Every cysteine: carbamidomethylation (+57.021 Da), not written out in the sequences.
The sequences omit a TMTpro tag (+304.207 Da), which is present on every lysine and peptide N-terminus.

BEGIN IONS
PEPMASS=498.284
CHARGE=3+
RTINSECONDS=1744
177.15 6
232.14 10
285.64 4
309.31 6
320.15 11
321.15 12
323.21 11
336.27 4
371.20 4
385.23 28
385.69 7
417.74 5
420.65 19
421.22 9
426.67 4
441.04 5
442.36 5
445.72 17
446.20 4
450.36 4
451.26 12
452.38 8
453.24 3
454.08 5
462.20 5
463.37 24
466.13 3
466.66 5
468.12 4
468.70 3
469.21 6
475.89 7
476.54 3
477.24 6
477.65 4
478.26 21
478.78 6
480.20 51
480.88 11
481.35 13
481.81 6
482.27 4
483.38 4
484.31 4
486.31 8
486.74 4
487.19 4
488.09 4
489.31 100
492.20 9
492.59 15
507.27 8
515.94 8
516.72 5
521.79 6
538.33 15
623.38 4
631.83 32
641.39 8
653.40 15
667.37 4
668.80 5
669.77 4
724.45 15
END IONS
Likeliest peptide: HQAQADSK (99%)
PTMs: only the fixed ones
Formula: C51[13C]14H107N15[15N]4O20
Theoretical neutral mass: 1491.8291 Da
Intensity explained: 25%
Cleavages seen: 6 of 7
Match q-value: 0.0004
Protein match: Helicase-like (KY5_6034, A0A291QHH6)
Residues: 519-526
Taxon: Streptomyces formicae
Identified fragments: 321.15 (b3^2+); 385.23 (b4^2+); 420.65 (b5^2+); 442.36 (b1); 451.26 (y1); 478.26 (b6^2+); 492.59 (prec-H2O^3+); 538.33 (y2); 641.39 (b3); 653.40 (y3); 724.45 (y4)

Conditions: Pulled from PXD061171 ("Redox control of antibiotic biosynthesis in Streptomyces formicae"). Organism: Streptomyces formicae. Sample details: material: whole-cell biomass; medium: SFM agar; time: 5 days growth. The peptides come from proteins digested with trypsin. Instrument: Orbitrap Eclipse, CID. Low-resolution MS/MS; allow 0.5 m/z on fragment masses.